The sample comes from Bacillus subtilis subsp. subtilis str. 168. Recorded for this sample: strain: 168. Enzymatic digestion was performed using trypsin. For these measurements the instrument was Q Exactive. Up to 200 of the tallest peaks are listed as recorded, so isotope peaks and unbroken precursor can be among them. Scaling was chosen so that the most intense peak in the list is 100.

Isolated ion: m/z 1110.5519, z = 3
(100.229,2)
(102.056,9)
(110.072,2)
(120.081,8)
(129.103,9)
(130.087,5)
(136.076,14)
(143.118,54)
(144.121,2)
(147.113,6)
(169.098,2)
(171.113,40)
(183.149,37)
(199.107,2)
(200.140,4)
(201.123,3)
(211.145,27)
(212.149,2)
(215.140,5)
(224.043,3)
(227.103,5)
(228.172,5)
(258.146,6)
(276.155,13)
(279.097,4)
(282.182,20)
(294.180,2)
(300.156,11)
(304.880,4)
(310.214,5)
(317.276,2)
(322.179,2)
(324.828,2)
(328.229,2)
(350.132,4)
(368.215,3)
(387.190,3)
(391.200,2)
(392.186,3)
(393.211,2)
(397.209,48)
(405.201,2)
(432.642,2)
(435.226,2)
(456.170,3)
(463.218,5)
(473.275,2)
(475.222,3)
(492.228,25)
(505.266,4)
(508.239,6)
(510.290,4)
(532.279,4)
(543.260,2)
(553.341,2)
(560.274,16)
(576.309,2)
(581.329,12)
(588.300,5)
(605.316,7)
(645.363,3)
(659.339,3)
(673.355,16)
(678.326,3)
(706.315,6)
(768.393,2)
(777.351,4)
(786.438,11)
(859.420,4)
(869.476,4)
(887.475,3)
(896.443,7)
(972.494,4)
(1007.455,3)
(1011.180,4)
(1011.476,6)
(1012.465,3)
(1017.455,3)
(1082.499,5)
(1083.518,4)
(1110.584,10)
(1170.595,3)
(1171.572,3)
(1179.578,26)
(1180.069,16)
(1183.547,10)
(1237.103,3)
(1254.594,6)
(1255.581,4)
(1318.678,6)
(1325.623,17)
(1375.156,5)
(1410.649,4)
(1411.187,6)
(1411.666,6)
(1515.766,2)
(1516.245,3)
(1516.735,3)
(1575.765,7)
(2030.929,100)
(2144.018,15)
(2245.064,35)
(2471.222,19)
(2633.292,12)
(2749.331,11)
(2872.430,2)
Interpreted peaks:
147.113 y1
276.155 y2
405.201 y3
492.228 y4
605.316 y5
896.443 y7
1011.476 y8
1082.499 y9
1183.547 y10
1254.594 y11
1325.623 y12
1575.765 y14
2030.929 y18
2144.018 y19
2245.064 y20
1179.578 y21(2+)
2471.222 y22
2749.331 y24
1375.156 y24(2+)
1515.766 y27(2+)
171.113 b2
300.156 b3
397.209 b4
510.290 b5
581.329 b6
859.420 b8
972.494 b9
129.103 y1-H2O
130.087 y1-NH3
258.146 y2-H2O
387.190 y3-H2O
1007.455 y18-NH3(2+)
1411.187 b26-NH3(2+)
143.118 a2
183.149 int. PL-CO
199.107 int. EP-CO
201.123 int. IS
211.145 int. PL
215.140 int. LT
227.103 int. EP
279.097 int. DY
282.182 int. PLA
350.132 int. ADY
456.170 int. PQDD
463.218 int. LADY
505.266 int. DYIL
560.274 int. PLADY
673.355 int. PLADYI
706.315 int. PQDDHL
102.056 imm(E)
110.072 imm(H)
136.076 imm(Y)
144.121 a2 M+1
212.149 int. PL M+1
1180.069 y21(2+) M+1
Top hit: GLEPLADYILTLPQDDHLAATADQYISEEK
Confidence: 99%
Modifications: none
Chemical formula: C148H229N35O52
Theoretical neutral mass: 3328.6351 Da
Matched intensity: 80%
Protein's organism: Bacillus subtilis
Observed mass: 3328.634 Da
Order not shown by the fragments: G1-L2, D7-Y8, P13-D16, H17-L18, Q24-Y25